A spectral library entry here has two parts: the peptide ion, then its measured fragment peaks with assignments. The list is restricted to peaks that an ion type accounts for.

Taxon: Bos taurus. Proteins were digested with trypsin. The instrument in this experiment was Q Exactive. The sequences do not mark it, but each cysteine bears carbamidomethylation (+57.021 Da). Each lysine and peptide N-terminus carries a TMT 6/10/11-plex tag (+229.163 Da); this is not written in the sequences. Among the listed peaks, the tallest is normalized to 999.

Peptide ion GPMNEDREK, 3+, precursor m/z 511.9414
230.170 <999> cleaved tag, 388.726 <410> y4++, 376.275 <365> y1, 331.213 <335> y3++
287.191 <199> b1, 505.317 <193> y2, 102.055 <160> immonium E, 629.328 <135> b4
112.086 <128> immonium R-NH3, 515.284 <124> b3, 758.372 <122> b5, 873.389 <120> b6
624.318 <86> y8++, 730.371 <57> a5, 501.755 <53> y6-NH3++
Assignment confidence: high

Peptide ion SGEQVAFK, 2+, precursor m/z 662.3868
230.170 <999> cleaved tag, 376.275 <372> y1, 631.323 <323> b4, 594.381 <253> y3
503.265 <210> b3, 801.429 <209> b6, 730.393 <206> b5, 523.345 <202> y2
317.202 <119> b1, 653.382 <116> prec-H2O++, 693.447 <100> y4, 948.497 <93> b7
120.081 <91> immonium F, 702.398 <90> a5, 289.206 <85> a1, 475.271 <84> a3
603.329 <83> a4, 374.219 <81> b2, 821.510 <68> y5, 315.130 <28> internal GEQ
Assignment confidence: high

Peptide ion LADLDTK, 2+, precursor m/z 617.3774
230.170 <999> cleaved tag, 477.324 <504> y2, 529.318 <408> b3, 376.276 <365> y1
757.429 <334> b5, 343.254 <260> b1, 705.436 <215> y4, 315.260 <201> a1
891.500 <163> y6, 414.291 <108> b2, 592.349 <87> y3, 820.459 <75> y5
642.401 <67> b4, 608.372 <51> prec-H2O++, 344.213 <37> y4-H2O++, 386.299 <36> a2
858.482 <36> b6
Assignment confidence: high